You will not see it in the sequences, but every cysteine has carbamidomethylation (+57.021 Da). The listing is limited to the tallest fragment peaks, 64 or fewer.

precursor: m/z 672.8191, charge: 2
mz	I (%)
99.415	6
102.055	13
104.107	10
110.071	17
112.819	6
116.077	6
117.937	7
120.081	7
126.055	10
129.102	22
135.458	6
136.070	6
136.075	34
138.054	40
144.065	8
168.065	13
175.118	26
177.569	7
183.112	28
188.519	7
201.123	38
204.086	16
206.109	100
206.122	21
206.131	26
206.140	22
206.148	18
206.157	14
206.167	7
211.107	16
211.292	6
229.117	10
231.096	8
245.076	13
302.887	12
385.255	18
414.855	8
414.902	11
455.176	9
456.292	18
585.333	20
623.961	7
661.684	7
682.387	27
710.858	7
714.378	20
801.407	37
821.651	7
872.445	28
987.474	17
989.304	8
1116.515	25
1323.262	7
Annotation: 175.118 y1+ +R, 385.255 y3+ +PL, 456.292 y4+ +A, 585.333 y5+ +E, 714.378 y6+ +E, 801.407 y7+ +S, 872.445 y8+ +A, 987.474 y9+ +D, 1116.515 y10+ +E, 229.117 b2+ +EV, 211.107 b2-H2O+, 455.176 b4-H2O+, 102.055 a1+, 201.123 a2+
Match: EVEDASEEAPLR (prob. 99%)
Formula: C55H89N15O24 | Intensity explained: 33% | Bond coverage: 9 of 11 | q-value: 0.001 | From protein: Sarcalumenin (Srl, Q7TQ48) | Location: 21-32 | Order not fixed by the main ion series: E1-V2, P10-L11

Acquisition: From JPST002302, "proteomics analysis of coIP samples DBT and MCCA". Source organism: Mus musculus. Conditions of this sample: treatment: anti-MCCA antibody pull-down. Digestion of the proteins employed trypsin. Measured on Q Exactive (HCD).